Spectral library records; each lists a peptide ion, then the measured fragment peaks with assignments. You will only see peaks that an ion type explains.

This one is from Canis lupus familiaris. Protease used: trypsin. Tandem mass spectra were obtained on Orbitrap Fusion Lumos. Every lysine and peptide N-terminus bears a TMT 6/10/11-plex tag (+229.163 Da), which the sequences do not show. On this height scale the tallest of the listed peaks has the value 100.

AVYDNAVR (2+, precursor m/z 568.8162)
112.087 3 <Imm-R-NH3>,
136.075 7 <Imm-Y>,
157.109 2 <y1-H2O>,
158.092 13 <y1-NH3>,
175.119 67 <y1>,
186.087 4 <internal-NA>,
230.077 5 <internal-DN>,
230.170 59 <intact tag>,
257.161 12 <y2-NH3>,
273.212 14 <a1>,
274.187 3 <y2>,
279.097 6 <internal-YD>,
285.155 5 <internal-NAV>,
301.114 3 <internal-DNA>,
301.207 38 <b1>,
328.198 4 <y3-NH3>,
345.225 4 <y3>,
372.280 11 <a2>,
393.140 5 <internal-YDN>,
400.275 34 <b2>,
442.241 16 <y4-NH3>,
459.268 100 <y4>,
464.176 3 <internal-YDNA>,
492.210 3 <internal-VYDN>,
535.344 4 <a3>,
559.812 4 <precursor-H2O(2+)>,
563.339 21 <b3>,
574.295 6 <y5>,
678.366 90 <b4>,
737.358 21 <y6>,
764.413 5 <a5>,
774.400 3 <b5-H2O>,
792.409 62 <b5>,
835.453 14 <a6>,
836.427 24 <y7>,
846.420 3 <b6-NH3>,
863.447 56 <b6>
Reliability: very high

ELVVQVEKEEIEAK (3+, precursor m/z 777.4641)
230.170 100 <intact tag>,
331.219 24 <a1>,
359.213 55 <b1>,
376.276 68 <y1>,
444.304 17 <a2>,
447.314 22 <y2>,
472.298 57 <b2>,
487.309 11 <internal-EK>,
543.372 12 <a3>,
558.346 7 <y3-H2O>,
571.367 53 <b3>,
576.357 25 <y3>,
652.898 21 <y7(2+)>,
670.437 33 <b4>,
756.960 10 <b9(2+)>,
798.498 36 <b5>,
800.477 7 <y5-H2O>,
878.021 9 <b11(2+)>,
897.567 17 <b6>,
947.529 16 <y6>,
1026.611 9 <b7>,
1383.868 12 <b8>,
1532.890 12 <y9>,
1613.961 8 <a10>,
1641.952 31 <b10>,
1660.961 17 <y10>,
1760.028 15 <y11>,
1859.089 7 <y12>,
1884.087 17 <b12>,
1972.165 10 <y13>
Reliability: very high